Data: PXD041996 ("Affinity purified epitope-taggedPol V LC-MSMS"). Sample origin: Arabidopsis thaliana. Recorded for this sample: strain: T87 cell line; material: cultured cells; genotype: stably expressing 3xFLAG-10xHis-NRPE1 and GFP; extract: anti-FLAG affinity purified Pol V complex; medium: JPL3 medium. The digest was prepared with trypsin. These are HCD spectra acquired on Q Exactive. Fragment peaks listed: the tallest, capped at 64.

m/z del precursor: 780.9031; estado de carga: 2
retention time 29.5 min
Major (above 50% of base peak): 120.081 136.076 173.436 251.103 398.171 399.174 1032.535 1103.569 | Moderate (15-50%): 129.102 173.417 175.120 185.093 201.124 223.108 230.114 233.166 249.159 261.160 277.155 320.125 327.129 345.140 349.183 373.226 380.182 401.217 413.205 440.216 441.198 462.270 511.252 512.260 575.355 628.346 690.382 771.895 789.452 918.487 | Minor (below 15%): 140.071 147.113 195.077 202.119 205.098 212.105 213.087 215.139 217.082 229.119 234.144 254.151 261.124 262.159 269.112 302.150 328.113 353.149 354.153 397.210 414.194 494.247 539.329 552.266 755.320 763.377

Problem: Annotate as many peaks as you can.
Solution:
175.120,y1
202.119,a2
212.105,b2-H2O
213.087,b2-NH3
230.114,b2
327.129,b3-H2O
328.113,b3-NH3
345.140,b3
349.183,y3
440.216,b4-H2O
441.198,b4-NH3
462.270,y4
511.252,b5-H2O
575.355,y5
690.382,y6
755.320,b7-NH3
771.895,precursor-H2O++
789.452,y7
918.487,y8
1032.535,y9
1103.569,y10

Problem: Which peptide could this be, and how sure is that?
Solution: QTDIANEVDILSSR (99%)